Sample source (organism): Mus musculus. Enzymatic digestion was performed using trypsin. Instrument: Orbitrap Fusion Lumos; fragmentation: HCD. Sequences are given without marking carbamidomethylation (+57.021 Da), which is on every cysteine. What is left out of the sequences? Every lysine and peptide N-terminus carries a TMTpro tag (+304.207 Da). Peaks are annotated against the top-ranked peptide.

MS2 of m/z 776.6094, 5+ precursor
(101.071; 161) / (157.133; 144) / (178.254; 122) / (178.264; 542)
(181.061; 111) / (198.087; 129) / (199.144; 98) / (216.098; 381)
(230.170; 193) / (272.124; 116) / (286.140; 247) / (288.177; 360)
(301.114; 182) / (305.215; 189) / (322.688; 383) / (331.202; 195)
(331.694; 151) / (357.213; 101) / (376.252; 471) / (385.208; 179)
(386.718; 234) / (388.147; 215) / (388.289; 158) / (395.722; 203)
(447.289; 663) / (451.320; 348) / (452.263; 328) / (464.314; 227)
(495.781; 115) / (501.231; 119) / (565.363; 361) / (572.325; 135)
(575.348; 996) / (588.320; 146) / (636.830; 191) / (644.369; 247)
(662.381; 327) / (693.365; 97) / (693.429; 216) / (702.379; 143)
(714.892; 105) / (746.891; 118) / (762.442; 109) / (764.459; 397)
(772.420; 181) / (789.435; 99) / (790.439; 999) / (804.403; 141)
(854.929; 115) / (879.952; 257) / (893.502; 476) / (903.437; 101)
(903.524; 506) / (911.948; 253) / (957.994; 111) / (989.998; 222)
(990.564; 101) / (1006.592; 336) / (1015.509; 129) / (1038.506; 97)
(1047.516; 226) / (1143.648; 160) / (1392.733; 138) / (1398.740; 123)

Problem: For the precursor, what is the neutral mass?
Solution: In daltons, 3878.011, from (m/z − 1.00728) × 5.

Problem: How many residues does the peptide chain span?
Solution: It contains 31 residues.

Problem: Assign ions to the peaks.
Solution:
y1	451.320
y2	565.363
y3	693.429
y4	764.459
y5	893.502
y6	1006.592
y7	1143.648
y7++	572.325
y10++	746.891
y11++	804.403
y12++	854.929
y13++	911.948
y15++	989.998
y16++	1047.516
b1	376.252
b2	447.289
b3	575.348
b4	662.381
b5	790.439
b6	903.524
b7	990.564
y10-CH4SO++	714.892
y13-CH4SO++	879.952
y13-NH3++	903.437
y15-CH4SO++	957.994
y16-CH4SO++	1015.509
y16-H2O++	1038.506
b4-H2O	644.369
b5-H2O	772.420
a5	762.442
internal-QS-H2O	198.087
internal-VV	199.144
internal-QS	216.098
internal-DGV	272.124
internal-GDL	286.140
internal-QGD	301.114
internal-GDLV	385.208
internal-SQGD	388.147
imm Q	101.071
cleaved tag	305.215

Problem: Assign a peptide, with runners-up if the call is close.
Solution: AAQSQLSQGDLVVAIDGVNTDTM[Oxidation]THLEAQNK
ID confidence: 0.99

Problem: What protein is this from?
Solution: LIM domain-binding protein 3 (Ldb3, Q9JKS4), residues 38 to 68.